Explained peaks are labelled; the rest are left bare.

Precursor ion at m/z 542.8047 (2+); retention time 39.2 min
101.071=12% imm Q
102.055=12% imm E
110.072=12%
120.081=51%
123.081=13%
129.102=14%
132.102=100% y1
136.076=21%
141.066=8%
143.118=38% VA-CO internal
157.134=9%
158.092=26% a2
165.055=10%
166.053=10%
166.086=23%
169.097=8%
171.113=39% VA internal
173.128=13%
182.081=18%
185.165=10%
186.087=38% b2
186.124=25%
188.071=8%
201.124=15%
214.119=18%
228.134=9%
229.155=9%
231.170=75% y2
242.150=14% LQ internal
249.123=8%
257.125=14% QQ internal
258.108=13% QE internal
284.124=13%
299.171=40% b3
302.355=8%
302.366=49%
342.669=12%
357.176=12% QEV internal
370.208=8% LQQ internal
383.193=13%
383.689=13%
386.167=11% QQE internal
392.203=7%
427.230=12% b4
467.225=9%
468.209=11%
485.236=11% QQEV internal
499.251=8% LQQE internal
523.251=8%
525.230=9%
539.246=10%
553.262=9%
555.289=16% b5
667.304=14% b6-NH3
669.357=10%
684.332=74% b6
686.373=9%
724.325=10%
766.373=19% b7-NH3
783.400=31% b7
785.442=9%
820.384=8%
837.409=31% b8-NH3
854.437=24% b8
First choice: NALQQEVAVL
Probability: 0.99
Mods: none | Formula: C47H81N13O16 | Calculated mass: 1083.5924 Da | Bonds covered: 8 of 9 | Cleavage: one end was not made by the enzyme

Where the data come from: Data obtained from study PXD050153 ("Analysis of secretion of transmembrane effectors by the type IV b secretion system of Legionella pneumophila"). Organism(s): Legionella pneumophila. Protease for the digest: trypsin. Spectra from Q Exactive, fragmentation method HCD.